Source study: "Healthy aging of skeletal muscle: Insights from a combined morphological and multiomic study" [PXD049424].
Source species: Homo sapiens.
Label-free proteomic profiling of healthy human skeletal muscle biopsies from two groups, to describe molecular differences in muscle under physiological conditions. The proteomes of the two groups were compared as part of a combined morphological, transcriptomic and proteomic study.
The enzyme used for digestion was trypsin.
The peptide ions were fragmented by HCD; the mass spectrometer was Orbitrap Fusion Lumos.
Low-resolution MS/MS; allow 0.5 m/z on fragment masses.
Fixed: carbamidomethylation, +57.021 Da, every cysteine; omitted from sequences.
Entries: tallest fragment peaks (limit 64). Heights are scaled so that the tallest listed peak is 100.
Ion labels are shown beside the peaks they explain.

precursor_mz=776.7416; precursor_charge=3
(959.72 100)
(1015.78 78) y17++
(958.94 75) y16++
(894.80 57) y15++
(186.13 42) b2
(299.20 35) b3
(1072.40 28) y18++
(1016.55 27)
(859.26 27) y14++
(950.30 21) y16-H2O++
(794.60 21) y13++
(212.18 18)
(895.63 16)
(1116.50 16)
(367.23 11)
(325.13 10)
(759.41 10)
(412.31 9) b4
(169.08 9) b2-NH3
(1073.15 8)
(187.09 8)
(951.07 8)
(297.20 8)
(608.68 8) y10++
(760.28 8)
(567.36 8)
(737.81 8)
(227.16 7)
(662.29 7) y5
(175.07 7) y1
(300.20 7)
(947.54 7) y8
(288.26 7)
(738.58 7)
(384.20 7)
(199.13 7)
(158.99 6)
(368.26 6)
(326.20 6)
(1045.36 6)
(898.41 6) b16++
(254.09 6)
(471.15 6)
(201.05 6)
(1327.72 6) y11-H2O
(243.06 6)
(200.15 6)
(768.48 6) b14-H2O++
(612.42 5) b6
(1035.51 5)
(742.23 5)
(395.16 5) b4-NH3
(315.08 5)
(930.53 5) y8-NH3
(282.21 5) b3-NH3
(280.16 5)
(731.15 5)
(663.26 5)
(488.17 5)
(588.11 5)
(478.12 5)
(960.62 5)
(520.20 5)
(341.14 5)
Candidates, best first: {"ANLLQ(deam)AEIEELRATLEQTER": "probable"}
Formula: C98H166N28O37 | Mass error: +2.6 ppm | Backbone bonds with an ion: 11 of 19